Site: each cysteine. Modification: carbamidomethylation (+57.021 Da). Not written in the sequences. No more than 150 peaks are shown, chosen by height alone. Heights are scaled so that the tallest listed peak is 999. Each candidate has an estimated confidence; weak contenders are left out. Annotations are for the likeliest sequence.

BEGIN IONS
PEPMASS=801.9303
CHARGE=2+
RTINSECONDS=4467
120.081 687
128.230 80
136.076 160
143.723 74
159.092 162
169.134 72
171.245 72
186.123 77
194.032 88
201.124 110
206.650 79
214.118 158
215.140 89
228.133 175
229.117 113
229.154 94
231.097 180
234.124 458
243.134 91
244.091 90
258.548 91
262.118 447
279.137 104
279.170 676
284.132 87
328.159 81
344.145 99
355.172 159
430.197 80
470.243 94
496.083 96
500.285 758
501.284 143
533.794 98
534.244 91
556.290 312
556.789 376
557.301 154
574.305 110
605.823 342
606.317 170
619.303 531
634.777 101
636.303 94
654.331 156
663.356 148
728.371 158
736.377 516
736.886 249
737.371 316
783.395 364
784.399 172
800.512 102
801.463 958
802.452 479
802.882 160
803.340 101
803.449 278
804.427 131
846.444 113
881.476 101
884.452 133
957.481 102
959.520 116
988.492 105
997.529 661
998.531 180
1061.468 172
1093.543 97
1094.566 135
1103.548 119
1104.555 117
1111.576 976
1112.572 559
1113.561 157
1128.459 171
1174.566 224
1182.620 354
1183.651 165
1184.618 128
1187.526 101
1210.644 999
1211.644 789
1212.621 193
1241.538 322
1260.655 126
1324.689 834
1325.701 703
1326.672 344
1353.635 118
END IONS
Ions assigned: y(2) at 279.170, y(5) at 606.317, b(2) at 231.097, b(4) at 500.285, b(7) at 783.395, b(8) at 884.452, b(9) at 997.529, b(10) at 1111.576, b(10)++ at 556.290, b(11) at 1210.644, b(11)++ at 605.823, b(12) at 1324.689, b(13)++ at 736.377, y(9)-H2O at 988.492, b(10)-H2O at 1093.543, b(10)-NH3 at 1094.566, b(12)-NH3++ at 654.331, internal NV-CO at 186.123, internal NV at 214.118, internal TL at 215.140, internal LN at 228.133, internal NF-CO at 234.124, internal EL at 243.134, internal NF at 262.118, internal NVN at 328.159, immonium F at 120.081, b(4) iso1 at 501.284, b(10)++ iso1 at 556.789, b(7) iso1 at 784.399, b(9) iso1 at 998.531, b(10) iso1 at 1112.572, b(11) iso1 at 1211.644, b(12) iso1 at 1325.701
Rank 1: TELRPGETLNVNFL, 0.99
Modifications: none; Calculated monoisotopic mass: 1601.8413 Da; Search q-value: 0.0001; Source protein: Complement C3 (C3, P01024); Observed mass: 1601.846 Da; Cleavage: one end was not made by the enzyme; Order not shown by the fragments: T1-E2, L3-R4, P5-E7

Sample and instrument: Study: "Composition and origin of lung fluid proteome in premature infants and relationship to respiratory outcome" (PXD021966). The material is from Homo sapiens. Conditions of this sample: material: tracheal aspirate; clinical group: intubated premature infant with lung injury. Cleaved with trypsin. Instrument: Q Exactive (fragmentation by HCD).